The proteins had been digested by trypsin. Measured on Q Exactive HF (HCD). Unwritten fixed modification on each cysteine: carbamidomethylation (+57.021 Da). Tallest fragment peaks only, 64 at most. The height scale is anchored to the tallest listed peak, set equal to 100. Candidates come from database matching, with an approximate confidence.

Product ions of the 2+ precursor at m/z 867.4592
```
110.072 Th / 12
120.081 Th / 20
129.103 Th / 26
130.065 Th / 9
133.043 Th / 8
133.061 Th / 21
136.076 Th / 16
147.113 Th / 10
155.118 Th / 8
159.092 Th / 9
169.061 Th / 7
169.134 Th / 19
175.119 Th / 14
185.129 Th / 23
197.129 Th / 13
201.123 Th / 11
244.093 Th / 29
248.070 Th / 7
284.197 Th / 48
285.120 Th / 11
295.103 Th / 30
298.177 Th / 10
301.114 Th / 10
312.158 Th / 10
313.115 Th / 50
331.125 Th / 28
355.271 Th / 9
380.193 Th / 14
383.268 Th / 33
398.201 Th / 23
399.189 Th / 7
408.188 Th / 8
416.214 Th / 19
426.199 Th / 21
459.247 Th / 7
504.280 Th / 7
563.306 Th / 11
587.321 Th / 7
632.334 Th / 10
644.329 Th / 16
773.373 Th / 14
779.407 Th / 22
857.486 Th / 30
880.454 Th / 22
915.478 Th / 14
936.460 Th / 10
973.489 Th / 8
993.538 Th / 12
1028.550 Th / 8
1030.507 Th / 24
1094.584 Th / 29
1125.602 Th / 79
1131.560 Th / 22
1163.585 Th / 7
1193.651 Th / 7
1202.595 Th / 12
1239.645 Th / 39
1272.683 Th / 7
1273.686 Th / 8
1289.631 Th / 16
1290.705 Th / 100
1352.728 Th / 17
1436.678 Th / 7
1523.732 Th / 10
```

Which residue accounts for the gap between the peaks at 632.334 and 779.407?
The separation is 147.073, consistent with phenylalanine (F) at residue mass 147.068.

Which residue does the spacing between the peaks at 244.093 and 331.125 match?
Observed 87.032, residue mass 87.032, matched to serine (S).

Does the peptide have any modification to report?
Modifications to report: none.

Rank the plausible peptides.
#1 EGGSIPVTLTFQQATGK - near certain, 99%

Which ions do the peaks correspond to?
1290.705: y12, 313.115: b4-H2O, 244.093: b3, 1094.584: y10, 331.125: b4, 129.103: y1-H2O, 880.454: y8, 779.407: y7, 426.199: b5-H2O, 120.081: immonium F, 993.538: y9, 632.334: y6, 147.113: y1, 298.177: int. SIP, 1273.686: y12-NH3, 169.061: b2-H2O, 504.280: y5, 1193.651: y11, 1272.683: y12-H2O
Looks chimeric with: DQGQCGSCWSFSATGSLEGQHFR/3 at m/z 868.03, with 175.119: y1, 301.114: b3, 459.247: y3, 644.329: y5, 773.373: y6, 973.489: y8, 1030.507: y9, 1131.560: y10, 1202.595: y11, 1289.631: y12, 1523.732: y14